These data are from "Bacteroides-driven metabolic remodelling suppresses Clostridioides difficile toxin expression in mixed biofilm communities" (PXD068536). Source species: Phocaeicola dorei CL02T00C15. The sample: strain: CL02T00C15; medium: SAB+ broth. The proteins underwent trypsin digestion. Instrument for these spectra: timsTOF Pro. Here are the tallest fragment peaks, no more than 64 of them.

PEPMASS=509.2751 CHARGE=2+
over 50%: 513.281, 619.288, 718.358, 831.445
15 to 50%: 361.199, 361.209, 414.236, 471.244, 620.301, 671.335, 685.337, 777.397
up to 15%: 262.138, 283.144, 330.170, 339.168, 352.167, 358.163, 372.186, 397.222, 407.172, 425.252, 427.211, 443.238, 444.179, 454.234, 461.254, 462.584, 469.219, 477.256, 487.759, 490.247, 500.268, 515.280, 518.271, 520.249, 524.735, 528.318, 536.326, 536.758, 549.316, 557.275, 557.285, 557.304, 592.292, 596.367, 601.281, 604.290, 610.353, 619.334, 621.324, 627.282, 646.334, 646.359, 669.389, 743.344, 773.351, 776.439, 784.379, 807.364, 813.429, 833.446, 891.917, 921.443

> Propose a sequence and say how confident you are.
SVLVEEVDK (99%)

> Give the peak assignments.
* 262.138 = y2
* 361.209 = y3
* 490.247 = y4
* 619.288 = y5
* 718.358 = y6
* 831.445 = y7
* 601.281 = y5-H2O
* 813.429 = y7-H2O
* 500.268 = p-H2O++
* 471.244 = int. LVEE

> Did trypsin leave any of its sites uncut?
Zero.